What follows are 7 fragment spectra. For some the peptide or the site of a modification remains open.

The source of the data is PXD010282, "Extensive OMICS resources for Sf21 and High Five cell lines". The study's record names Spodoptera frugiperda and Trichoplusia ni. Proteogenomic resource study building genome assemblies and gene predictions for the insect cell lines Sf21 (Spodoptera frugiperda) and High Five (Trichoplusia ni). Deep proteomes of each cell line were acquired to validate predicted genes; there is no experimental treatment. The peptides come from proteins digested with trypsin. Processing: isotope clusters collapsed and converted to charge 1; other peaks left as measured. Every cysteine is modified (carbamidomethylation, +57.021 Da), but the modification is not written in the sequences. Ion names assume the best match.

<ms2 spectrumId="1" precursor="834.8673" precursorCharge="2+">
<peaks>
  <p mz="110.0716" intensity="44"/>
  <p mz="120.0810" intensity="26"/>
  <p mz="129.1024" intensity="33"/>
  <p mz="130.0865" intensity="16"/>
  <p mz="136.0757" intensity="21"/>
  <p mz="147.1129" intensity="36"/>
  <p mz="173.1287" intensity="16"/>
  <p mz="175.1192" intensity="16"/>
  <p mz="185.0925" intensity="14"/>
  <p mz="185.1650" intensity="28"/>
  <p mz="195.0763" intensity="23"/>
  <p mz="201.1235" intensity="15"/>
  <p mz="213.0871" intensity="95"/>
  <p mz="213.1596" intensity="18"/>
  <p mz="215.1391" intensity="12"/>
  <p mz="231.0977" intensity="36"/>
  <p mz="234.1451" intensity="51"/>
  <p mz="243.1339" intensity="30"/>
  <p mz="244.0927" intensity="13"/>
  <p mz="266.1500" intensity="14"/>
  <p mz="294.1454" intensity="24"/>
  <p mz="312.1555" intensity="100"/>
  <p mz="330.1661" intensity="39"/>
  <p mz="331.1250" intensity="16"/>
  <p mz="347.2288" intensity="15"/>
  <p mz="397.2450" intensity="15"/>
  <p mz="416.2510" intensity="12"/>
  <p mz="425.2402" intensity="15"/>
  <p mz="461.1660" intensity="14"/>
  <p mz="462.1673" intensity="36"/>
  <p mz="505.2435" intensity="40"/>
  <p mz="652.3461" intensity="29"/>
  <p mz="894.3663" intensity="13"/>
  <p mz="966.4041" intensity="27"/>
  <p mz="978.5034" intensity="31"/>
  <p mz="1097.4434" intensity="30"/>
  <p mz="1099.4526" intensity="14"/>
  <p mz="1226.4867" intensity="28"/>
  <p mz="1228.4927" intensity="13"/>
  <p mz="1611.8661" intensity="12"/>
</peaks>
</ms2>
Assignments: 312.1555 (b_3-H2O); 213.0871 (b_2-H2O); 234.1451 (y_2); 330.1661 (b_3); 147.1129 (y_1); 231.0977 (b_2); 129.1024 (y_1-H2O); 243.1339 (IE internal); 1097.4434 (y_9); 1226.4867 (y_10); 185.1650 (VI-CO internal); 213.1596 (VI internal); 130.0865 (y_1-NH3); 173.1287 (TV-CO internal); 347.2288 (y_3); 425.2402 (b_4-H2O); 201.1235 (TV internal); 215.1391 (IE-CO internal)
Likeliest peptide: ETVIEM[+15.9949]SD[-18.0106]QMCLSK (0.35) or none of these (0.65)

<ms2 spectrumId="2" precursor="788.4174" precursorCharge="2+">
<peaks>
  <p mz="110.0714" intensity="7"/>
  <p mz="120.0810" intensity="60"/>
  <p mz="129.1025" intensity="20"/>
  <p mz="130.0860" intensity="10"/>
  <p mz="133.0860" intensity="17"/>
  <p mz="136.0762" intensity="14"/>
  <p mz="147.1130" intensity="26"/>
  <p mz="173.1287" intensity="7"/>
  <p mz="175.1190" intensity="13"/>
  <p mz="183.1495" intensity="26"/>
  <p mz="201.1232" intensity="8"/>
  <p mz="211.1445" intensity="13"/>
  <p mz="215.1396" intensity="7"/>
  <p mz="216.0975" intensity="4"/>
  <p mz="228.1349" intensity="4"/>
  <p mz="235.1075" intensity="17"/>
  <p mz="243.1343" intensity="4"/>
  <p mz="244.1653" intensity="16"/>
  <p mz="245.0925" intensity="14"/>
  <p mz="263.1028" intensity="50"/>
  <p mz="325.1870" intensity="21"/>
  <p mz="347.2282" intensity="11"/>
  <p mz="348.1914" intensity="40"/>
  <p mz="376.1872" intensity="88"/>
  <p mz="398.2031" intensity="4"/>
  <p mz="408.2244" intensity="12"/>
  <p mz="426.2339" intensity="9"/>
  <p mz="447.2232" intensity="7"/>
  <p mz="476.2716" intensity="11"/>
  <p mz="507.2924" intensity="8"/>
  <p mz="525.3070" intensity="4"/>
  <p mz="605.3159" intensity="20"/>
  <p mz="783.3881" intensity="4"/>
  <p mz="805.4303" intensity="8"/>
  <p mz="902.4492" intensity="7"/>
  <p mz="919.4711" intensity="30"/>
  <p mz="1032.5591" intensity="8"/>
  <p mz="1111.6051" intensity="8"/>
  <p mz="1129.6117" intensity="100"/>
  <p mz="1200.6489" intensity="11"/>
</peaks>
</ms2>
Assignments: 1129.6117 (y_10); 376.1872 (b_3); 120.0810 (immonium F); 263.1028 (b_2); 348.1914 (a_3); 919.4711 (y_8); 183.1495 (PL-CO internal); 147.1130 (y_1); 325.1870 (PLN internal); 605.3159 (y_5); 129.1025 (y_1-H2O); 235.1075 (a_2); 245.0925 (b_2-H2O); 211.1445 (PL internal); 347.2282 (y_3); 476.2716 (y_4); 1200.6489 (y_11); 130.0860 (y_1-NH3); 426.2339 (PLNT internal); 805.4303 (y_7); 201.1232 (TV internal); 1032.5591 (y_9); 1111.6051 (y_10-H2O); 447.2232 (b_4); 173.1287 (TV-CO internal); 902.4492 (y_8-NH3); 525.3070 (PLNTV internal); 216.0975 (NT internal); 228.1349 (LN internal)
Likeliest peptide: [+27.9949]-SFLAPLNTVEESLK (0.85) or none of these (0.15)
Calculated mass: 1574.8192 Da
Error: +0.7 ppm
Bonds covered: 10 of 13
Order not fixed by the main ion series: S1-F2, T8-V9, S12-L13

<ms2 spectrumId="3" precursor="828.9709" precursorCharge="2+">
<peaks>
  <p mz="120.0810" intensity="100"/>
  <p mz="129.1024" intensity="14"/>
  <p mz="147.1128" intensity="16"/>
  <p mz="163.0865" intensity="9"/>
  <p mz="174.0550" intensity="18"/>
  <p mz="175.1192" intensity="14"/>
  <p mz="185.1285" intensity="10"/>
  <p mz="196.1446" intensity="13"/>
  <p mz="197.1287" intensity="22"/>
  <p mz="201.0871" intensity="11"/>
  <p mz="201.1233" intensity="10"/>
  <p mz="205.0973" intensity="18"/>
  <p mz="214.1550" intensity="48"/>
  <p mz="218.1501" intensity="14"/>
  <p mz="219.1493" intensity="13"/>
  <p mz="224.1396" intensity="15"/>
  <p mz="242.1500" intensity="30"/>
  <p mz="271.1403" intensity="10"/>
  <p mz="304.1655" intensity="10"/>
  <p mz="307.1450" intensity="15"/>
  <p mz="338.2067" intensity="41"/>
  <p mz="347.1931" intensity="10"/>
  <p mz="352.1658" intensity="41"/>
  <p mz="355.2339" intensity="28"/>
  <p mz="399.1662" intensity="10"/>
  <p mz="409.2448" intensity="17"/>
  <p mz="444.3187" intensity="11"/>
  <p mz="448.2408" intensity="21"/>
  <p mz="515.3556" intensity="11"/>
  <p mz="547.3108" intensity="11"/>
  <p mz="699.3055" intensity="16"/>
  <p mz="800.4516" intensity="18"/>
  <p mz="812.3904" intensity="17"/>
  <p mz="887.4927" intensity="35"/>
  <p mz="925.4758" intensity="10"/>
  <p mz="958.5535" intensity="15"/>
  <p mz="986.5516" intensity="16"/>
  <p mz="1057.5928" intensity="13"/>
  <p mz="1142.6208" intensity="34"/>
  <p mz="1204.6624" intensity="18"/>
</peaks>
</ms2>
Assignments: 214.1550 (a_2); 338.2067 (b_3-NH3); 1142.6208 (y_11-H2O); 242.1500 (b_2); 355.2339 (b_3); 409.2448 (b_4-NH3); 147.1128 (y_1); 224.1396 (b_2-H2O); 958.5535 (y_10); 218.1501 (y_2); 129.1024 (y_1-H2O); 515.3556 (y_5); 444.3187 (y_4); 201.1233 (y_2-NH3)
Likeliest peptide: QLLAAW[+15.9949]AGDSLALLAK (0.40) or none of these (0.60)

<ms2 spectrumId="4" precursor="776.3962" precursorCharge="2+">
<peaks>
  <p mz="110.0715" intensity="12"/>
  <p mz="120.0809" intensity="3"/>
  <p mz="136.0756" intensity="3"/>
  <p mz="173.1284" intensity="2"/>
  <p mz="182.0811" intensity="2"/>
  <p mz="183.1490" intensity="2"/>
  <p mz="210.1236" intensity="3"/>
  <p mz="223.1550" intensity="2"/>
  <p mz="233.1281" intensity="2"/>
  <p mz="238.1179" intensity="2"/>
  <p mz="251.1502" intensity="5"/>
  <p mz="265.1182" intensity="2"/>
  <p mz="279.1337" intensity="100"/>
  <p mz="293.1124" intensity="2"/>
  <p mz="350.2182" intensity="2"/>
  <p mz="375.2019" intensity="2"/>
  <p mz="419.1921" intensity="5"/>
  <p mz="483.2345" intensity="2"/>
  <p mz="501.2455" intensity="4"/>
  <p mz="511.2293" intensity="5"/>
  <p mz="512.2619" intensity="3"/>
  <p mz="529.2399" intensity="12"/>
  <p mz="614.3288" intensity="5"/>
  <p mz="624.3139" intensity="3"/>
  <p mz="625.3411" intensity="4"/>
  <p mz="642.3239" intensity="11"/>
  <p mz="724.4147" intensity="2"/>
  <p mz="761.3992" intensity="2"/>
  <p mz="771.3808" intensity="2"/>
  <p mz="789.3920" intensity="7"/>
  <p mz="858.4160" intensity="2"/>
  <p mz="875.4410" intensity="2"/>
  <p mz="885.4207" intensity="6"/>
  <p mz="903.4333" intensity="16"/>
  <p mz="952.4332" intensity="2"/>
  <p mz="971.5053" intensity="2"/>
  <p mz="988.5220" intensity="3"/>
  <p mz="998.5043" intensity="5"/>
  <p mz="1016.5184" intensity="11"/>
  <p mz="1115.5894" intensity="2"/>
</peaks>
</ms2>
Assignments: 279.1337 (y_2); 903.4333 (b_7); 529.2399 (b_4); 110.0715 (immonium H); 642.3239 (b_5); 1016.5184 (b_8); 789.3920 (b_6); 885.4207 (b_7-H2O); 614.3288 (a_5); 251.1502 (HL internal); 419.1921 (y_4-H2O); 998.5043 (b_8-H2O); 511.2293 (b_4-H2O); 501.2455 (a_4); 988.5220 (a_8); 512.2619 (HLFN internal); 136.0756 (immonium Y); 120.0809 (immonium F); 624.3139 (b_5-H2O); 1115.5894 (b_9); 875.4410 (a_7); 265.1182 (a_2); 771.3808 (b_6-H2O); 293.1124 (b_2); 182.0811 (y_1); 375.2019 (LFN internal); 350.2182 (VHL internal); 223.1550 (HL-CO internal); 761.3992 (a_6)
Likeliest peptide: EYVHLFNIVGTPY (0.99)
Calculated mass: 1550.7769 Da
Error: +0.6 ppm
Bonds covered: 9 of 12
Order not fixed by the main ion series: E1-Y2, V3-H4, G10-T11

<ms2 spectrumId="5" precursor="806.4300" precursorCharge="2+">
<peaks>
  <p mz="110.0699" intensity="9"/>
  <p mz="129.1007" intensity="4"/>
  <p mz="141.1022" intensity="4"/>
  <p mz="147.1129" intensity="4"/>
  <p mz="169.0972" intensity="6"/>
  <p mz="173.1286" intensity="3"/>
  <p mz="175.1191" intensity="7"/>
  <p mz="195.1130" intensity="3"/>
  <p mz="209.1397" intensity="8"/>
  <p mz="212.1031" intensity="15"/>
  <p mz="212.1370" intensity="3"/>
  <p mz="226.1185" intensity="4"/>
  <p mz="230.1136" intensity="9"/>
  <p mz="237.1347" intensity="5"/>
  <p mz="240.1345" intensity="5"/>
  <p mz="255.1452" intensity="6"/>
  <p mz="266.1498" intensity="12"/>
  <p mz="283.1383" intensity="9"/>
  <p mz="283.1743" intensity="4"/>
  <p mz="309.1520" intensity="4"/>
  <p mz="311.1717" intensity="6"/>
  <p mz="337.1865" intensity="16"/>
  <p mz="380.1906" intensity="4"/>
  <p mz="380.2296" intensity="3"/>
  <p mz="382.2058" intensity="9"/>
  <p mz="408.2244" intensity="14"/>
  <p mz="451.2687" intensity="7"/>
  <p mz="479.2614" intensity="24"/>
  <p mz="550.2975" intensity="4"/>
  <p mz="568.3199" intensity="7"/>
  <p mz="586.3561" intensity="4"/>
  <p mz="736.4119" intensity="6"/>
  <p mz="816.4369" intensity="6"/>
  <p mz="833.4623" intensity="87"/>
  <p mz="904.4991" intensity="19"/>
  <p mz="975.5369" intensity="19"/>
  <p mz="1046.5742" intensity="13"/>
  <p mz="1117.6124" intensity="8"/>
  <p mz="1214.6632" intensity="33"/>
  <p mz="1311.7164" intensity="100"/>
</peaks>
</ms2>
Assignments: 1311.7164 (y_14); 833.4623 (y_8); 1214.6632 (y_13); 479.2614 (PPAAAA internal); 975.5369 (y_10); 904.4991 (y_9); 337.1865 (APPA internal); 212.1031 (b_3-H2O); 408.2244 (PPAAA internal); 1046.5742 (y_11); 266.1498 (APP internal); 283.1383 (b_4-H2O); 382.2058 (PAAAA internal); 230.1136 (b_3); 1117.6124 (y_12); 568.3199 (y_5); 175.1191 (y_1); 816.4369 (y_8-NH3); 736.4119 (y_7); 169.0972 (AP internal); 311.1717 (PAAA internal); 240.1345 (PAA internal); 226.1185 (PQ internal); 380.1906 (b_5-H2O); 141.1022 (AP-CO internal); 195.1130 (PP internal)
Likeliest peptide: AGTAPPAAAAPPAPAPQR (0.99)
Calculated mass: 1610.8529 Da
Error: -4.6 ppm
Bonds covered: 11 of 17
Protein match: Helicase domino (LOC118266794, A0A9R0F3K4)
Position in protein: 1681-1698
Species: Spodoptera frugiperda
Order not fixed by the main ion series: A1-T3, P12-A13, P14-Q17

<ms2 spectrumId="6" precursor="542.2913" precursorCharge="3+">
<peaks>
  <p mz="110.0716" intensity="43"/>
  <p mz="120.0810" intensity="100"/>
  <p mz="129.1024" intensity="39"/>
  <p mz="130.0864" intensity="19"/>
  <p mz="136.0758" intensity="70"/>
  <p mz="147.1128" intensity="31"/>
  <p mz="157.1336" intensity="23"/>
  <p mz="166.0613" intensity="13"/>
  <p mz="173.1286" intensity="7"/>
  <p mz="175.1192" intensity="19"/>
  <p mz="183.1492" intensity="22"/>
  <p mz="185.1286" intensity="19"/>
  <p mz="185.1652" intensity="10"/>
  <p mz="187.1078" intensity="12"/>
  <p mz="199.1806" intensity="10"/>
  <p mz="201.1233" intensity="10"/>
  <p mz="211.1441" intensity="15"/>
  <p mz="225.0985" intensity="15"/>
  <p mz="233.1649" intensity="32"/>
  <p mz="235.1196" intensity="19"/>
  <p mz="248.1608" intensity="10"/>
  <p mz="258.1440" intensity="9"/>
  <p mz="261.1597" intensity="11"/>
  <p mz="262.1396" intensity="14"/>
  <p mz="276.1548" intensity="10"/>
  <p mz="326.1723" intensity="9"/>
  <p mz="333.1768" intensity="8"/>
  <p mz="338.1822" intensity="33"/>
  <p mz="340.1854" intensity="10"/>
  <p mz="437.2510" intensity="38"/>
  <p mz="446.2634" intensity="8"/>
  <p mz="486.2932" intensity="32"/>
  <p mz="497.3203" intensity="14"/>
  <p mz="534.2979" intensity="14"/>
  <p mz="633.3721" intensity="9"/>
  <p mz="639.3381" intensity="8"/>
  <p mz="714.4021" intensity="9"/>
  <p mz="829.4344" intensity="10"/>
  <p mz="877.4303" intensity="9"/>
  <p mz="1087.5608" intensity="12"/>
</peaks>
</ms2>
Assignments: 136.0758 (immonium Y); 110.0716 (immonium H); 129.1024 (y_1-H2O); 437.2510 (b_4); 338.1822 (b_3); 486.2932 (y_4); 147.1128 (y_1); 183.1492 (PL-CO internal); 130.0864 (y_1-NH3); 211.1441 (PL internal); 225.0985 (b_2); 534.2979 (b_5); 829.4344 (y_7); 276.1548 (y_2); 340.1854 (EPL internal); 326.1723 (VEP internal); 714.4021 (y_6); 258.1440 (y_2-H2O); 633.3721 (b_6)
Likeliest peptide: SHLVPVYDVEPLEK (0.99)
Calculated mass: 1623.8508 Da
Error: +0.8 ppm
Bonds covered: 10 of 13
Order not fixed by the main ion series: S1-H2, V9-E10, P11-L12

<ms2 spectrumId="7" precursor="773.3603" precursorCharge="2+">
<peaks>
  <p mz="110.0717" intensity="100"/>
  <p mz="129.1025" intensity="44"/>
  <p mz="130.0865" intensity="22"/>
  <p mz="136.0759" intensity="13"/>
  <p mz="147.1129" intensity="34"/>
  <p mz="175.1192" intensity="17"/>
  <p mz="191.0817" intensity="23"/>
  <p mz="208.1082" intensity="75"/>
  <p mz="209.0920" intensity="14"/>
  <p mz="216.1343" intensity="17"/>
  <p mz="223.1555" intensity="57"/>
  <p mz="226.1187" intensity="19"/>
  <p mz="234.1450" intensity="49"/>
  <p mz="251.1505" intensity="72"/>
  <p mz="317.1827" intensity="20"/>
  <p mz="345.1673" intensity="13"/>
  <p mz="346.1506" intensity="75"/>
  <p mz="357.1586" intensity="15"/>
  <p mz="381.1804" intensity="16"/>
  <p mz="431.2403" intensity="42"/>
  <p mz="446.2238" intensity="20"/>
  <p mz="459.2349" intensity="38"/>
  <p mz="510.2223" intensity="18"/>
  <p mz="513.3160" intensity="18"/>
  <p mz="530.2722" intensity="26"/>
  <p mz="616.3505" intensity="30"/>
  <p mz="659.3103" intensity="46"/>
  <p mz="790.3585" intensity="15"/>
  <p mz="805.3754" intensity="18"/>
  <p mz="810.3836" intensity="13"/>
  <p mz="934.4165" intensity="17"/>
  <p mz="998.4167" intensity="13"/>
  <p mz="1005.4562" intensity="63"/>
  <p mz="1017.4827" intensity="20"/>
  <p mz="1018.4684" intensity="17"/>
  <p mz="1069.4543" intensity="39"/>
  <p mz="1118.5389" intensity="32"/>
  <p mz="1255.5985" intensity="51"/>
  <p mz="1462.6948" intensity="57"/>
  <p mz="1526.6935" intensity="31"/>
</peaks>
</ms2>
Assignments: 110.0717 (immonium H); 346.1506 (b_3-NH3); 208.1082 (b_2-H2O); 251.1505 (HL internal); 1005.4562 (y_9-CH4SO); 223.1555 (HL-CO internal); 1255.5985 (y_11-CH4SO); 234.1450 (y_2); 659.3103 (b_6-NH3); 129.1025 (y_1-H2O); 1069.4543 (y_9); 459.2349 (b_4-NH3); 147.1129 (y_1); 1118.5389 (y_10-CH4SO); 530.2722 (b_5-NH3); 130.0865 (y_1-NH3); 1017.4827 (b_9-H2O); 446.2238 (y_4-CH4SO); 317.1827 (y_3-CH4SO); 226.1187 (b_2); 510.2223 (y_4); 805.3754 (y_7-CH4SO); 934.4165 (y_8-CH4SO); 1018.4684 (b_9-NH3); 216.1343 (y_2-H2O); 381.1804 (y_3); 790.3585 (b_7-NH3); 209.0920 (b_2-NH3); 998.4167 (y_8); 345.1673 (b_3-H2O)
Likeliest peptide: QPHLAEMLDEM[+15.9949]SK via the M+1 peak (0.99)
Calculated mass: 1543.7011 Da
Bonds covered: 7 of 12
Order not fixed by the main ion series: Q1-P2, H3-L4, E6-D9